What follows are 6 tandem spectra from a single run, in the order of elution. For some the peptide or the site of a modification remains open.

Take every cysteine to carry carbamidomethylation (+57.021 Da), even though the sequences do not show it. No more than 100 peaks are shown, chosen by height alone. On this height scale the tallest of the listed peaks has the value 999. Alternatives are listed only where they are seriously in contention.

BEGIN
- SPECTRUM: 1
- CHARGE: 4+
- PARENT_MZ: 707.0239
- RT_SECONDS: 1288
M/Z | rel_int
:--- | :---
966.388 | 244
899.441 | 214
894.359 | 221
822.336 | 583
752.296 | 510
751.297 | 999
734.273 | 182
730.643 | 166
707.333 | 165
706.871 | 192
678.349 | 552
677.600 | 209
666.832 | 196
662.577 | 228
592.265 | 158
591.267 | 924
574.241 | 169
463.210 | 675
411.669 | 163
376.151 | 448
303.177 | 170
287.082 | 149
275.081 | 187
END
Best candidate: GSCNCGK[GG]CSCKPGYEGSACQCQR (moderate); GSCNCGKCSCK[GG]PGYEGSACQCQR (very low)
These differ only in where the modification sits.
Protein: Integrin beta-2 (Itgb2, P11835)
Matched peaks (best match): 303.18 y2, 463.21 y3, 591.27 y4, 751.30 y5, 376.15 y5++, 822.34 y6, 411.67 y6++, 966.39 y8, 894.36 y15++, 730.64 y17+++, 574.24 y4-NH3, 734.27 y5-NH3, 287.08 b3-H2O, 275.08 int. CN, 592.27 y4 M+1, 752.30 y5 M+1

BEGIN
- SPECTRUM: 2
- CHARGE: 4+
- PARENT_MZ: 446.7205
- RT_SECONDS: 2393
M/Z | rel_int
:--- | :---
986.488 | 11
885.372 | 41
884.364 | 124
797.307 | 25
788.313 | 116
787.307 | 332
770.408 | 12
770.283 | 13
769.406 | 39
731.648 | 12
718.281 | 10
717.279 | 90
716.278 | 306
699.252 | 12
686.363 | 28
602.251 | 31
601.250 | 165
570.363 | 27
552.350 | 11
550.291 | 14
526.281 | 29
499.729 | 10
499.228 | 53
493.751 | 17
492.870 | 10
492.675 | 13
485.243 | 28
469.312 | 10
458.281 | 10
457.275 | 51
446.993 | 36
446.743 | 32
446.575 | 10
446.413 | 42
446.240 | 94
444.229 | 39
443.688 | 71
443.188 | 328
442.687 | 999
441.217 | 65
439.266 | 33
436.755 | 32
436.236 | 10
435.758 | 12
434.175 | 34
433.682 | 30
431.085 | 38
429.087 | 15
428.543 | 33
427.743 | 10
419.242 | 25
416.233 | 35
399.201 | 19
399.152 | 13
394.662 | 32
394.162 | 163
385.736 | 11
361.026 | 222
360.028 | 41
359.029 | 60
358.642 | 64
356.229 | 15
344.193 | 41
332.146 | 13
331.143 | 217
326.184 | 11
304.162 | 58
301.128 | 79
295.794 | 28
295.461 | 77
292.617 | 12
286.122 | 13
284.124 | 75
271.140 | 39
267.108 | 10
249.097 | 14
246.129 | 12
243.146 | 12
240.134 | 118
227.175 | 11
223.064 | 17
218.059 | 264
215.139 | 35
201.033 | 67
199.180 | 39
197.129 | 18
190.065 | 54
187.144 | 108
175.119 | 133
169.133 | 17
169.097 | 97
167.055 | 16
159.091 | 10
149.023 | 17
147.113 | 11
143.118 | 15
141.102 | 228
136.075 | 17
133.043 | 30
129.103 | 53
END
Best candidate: GCLLK[GG]TLPADCHER (very high)
Elemental formula: C73H122N24O24S2 | Protein: Patatin-like phospholipase domain-containing protein 2 (Pnpla2, Q8BJ56)
Matched peaks: 175.12 y1, 304.16 y2, 441.22 y3, 601.25 y4, 301.13 y4++, 716.28 y5, 358.64 y5++, 787.31 y6, 394.16 y6++, 884.36 y7, 442.69 y7++, 295.46 y7+++, 499.23 y8++, 485.24 y11+++, 218.06 b2, 331.14 b3, 444.23 b4, 686.36 b5, 292.62 y4-NH3++, 699.25 y5-NH3, 770.28 y6-NH3, 433.68 y7-H2O++, 434.18 y7-NH3++, 769.41 b6-H2O, 526.28 b9-NH3++, 190.07 a2, 416.23 a4, 141.10 int. PA-CO, 169.10 int. PA, 187.14 int. TL-CO, 197.13 int. TL-H2O, 199.18 int. LL-CO, 215.14 int. TL, 227.18 int. LL, 249.10 int. HE-H2O, 267.11 int. HE, 284.12 int. PAD, 326.18 int. K[GG]T-H2O, 344.19 int. K[GG]T, 356.23 int. LK[GG], 439.27 int. LK[GG]T-H2O, 457.28 int. LK[GG]T, 469.31 int. LLK[GG], 570.36 int. LLK[GG]T, 133.04 immonium C(cam), 295.79 y7+++ M+1, 332.15 b3 M+1, 394.66 y6++ M+1, 443.19 y7++ M+1, 443.69 y7++ M+2, 458.28 int. LK[GG]T M+1, 499.73 y8++ M+1, 602.25 y4 M+1, 717.28 y5 M+1, 718.28 y5 M+2, 770.41 b6-H2O M+1, 788.31 y6 M+1, 885.37 y7 M+1

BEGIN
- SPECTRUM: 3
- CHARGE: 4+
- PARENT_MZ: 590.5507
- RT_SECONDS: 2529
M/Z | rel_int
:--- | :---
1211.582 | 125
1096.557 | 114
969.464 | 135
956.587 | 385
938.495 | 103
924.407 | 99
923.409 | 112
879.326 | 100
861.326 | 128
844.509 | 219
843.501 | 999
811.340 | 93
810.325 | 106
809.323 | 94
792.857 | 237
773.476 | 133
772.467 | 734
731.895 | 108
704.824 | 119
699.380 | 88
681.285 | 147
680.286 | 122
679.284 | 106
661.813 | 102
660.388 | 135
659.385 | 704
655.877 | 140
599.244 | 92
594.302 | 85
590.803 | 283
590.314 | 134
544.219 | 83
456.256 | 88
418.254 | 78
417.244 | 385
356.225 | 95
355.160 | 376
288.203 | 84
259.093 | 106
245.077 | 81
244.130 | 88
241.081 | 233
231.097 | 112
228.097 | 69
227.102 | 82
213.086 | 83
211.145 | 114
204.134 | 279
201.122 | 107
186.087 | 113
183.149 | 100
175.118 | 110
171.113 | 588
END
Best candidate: AVEEEDKM[Oxidation]TPEQLAIK[GG]NVGK (high)
Elemental formula: C99H167N27O37S | Protein: 26S proteasome non-ATPase regulatory subunit 14 (Psmd14, O35593)
Matched peaks: 204.13 y2, 417.24 y4, 659.39 y5, 772.47 y6, 843.50 y7, 956.59 y8, 655.88 y11++, 171.11 b2, 227.10 int. PE, 231.10 int. EE-CO, 241.08 int. EE-H2O, 244.13 int. DK, 245.08 int. ED, 259.09 int. EE, 355.16 int. PEQ, 456.26 int. K[GG]NV, 660.39 y5 M+1, 773.48 y6 M+1, 844.51 y7 M+1

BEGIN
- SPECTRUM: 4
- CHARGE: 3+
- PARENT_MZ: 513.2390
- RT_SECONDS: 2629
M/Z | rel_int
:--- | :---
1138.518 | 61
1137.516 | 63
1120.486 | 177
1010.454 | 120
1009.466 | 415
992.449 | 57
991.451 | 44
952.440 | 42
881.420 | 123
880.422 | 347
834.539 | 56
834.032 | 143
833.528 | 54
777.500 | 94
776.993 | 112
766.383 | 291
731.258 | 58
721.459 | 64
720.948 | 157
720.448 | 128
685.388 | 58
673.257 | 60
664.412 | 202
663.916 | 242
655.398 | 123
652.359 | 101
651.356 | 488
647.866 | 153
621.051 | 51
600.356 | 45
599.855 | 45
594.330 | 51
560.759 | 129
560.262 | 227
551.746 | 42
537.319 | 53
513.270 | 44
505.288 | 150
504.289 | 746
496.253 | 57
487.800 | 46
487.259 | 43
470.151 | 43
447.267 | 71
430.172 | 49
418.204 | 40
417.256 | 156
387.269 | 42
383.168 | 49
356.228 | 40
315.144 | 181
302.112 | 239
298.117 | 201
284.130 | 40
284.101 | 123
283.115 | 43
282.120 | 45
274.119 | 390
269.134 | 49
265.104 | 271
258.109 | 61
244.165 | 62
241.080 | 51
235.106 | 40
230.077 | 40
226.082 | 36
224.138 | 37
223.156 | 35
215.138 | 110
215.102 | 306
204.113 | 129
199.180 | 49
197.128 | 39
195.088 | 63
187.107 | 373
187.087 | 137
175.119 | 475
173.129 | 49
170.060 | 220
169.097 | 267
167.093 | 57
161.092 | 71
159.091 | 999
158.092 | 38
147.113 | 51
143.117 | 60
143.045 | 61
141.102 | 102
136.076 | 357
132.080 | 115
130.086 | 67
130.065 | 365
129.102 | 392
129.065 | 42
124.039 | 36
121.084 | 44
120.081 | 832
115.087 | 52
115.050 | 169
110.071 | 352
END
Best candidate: VDWQENDFSK[GG]R (very high)
Elemental formula: C66H96N20O23 | Protein: Acetyl-CoA carboxylase 1 (Acaca, Q5SWU9)
Matched peaks: 175.12 y1, 417.26 y2, 504.29 y3, 651.36 y4, 766.38 y5, 880.42 y6, 1009.47 y7, 1137.52 y8, 215.10 b2, 158.09 y1-NH3, 487.26 y3-NH3, 991.45 y7-H2O, 992.45 y7-NH3, 1120.49 y8-NH3, 560.26 y8-H2O++, 383.17 b3-H2O, 187.11 a2, 230.08 int. ND, 235.11 int. FS, 258.11 int. QE, 274.12 int. DW-CO, 302.11 int. DW, 315.14 int. WQ, 430.17 int. DWQ, 120.08 immonium F, 159.09 immonium W, 121.08 immonium F M+1, 505.29 y3 M+1, 560.76 y8-H2O++ M+1, 652.36 y4 M+1, 881.42 y6 M+1, 1138.52 y8 M+1

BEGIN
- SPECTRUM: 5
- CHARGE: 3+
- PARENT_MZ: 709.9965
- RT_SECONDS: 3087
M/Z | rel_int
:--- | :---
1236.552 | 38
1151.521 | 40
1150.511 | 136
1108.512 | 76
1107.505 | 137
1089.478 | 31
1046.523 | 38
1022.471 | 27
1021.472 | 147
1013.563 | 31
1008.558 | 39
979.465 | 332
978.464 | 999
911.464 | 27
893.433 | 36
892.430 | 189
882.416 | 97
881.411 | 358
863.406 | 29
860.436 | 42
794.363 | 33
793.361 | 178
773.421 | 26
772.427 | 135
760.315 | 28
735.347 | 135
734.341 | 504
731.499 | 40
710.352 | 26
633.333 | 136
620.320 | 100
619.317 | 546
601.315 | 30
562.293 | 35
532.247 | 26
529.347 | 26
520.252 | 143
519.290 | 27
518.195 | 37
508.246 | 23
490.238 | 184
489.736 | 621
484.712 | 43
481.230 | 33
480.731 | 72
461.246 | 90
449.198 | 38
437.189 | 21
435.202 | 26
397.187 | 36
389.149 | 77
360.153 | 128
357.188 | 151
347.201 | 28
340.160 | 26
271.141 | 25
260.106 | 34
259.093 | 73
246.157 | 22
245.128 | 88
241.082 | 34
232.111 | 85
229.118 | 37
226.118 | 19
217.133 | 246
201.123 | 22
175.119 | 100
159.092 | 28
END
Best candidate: NK[GG]YICVEEPFDGTNTAR (very high)
Elemental formula: C90H138N26O32S | Protein: Poly(A) RNA polymerase GLD2 (Tent2, Q91YI6)
Matched peaks: 175.12 y1, 246.16 y2, 347.20 y3, 461.25 y4, 562.29 y5, 619.32 y6, 734.34 y7, 881.41 y8, 978.46 y9, 489.74 y9++, 1107.51 y10, 1236.55 y11, 357.19 b2, 520.25 b3, 633.33 b4, 793.36 b5, 397.19 b5++, 892.43 b6, 1021.47 b7, 1150.51 b8, 863.41 y8-H2O, 480.73 y9-H2O++, 340.16 b2-NH3, 201.12 int. VE-CO, 217.13 int. PF-CO, 229.12 int. VE, 232.11 int. CV-CO, 241.08 int. EE-H2O, 245.13 int. PF, 259.09 int. EE, 260.11 int. CV, 360.15 int. PFD, 389.15 int. CVE, 518.20 int. CVEE, 519.29 int. K[GG]YI, 481.23 y9-H2O++ M+1, 490.24 y9++ M+1, 620.32 y6 M+1, 735.35 y7 M+1, 794.36 b5 M+1, 882.42 y8 M+1, 893.43 b6 M+1, 979.47 y9 M+1, 1022.47 b7 M+1, 1108.51 y10 M+1, 1151.52 b8 M+1

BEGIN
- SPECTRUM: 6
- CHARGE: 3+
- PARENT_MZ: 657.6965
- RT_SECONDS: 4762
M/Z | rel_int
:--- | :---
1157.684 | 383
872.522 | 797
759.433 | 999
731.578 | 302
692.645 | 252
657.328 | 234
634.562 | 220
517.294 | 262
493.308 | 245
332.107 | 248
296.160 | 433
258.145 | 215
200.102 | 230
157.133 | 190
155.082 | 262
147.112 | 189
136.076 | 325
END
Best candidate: QALASEDVTALLK[GG]QLEK (high)
Elemental formula: C85H147N23O30 | Protein: Lysine-specific demethylase 5D (Kdm5d, Q62240)
Matched peaks: 147.11 y1, 517.29 y4, 759.43 y5, 872.52 y6, 493.31 y7++, 1157.68 y9, 200.10 b2, 258.15 y2-H2O, 296.16 b3-NH3, 332.11 int. SED

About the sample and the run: The sample analysed here came from Mus musculus. Recorded for this sample: material: macrophages; treatment: vehicle (PBS); extract: K-ε-GG ubiquitin remnant peptide enrichment. Digested with trypsin. The spectra come from Q Exactive, and fragmentation was by HCD.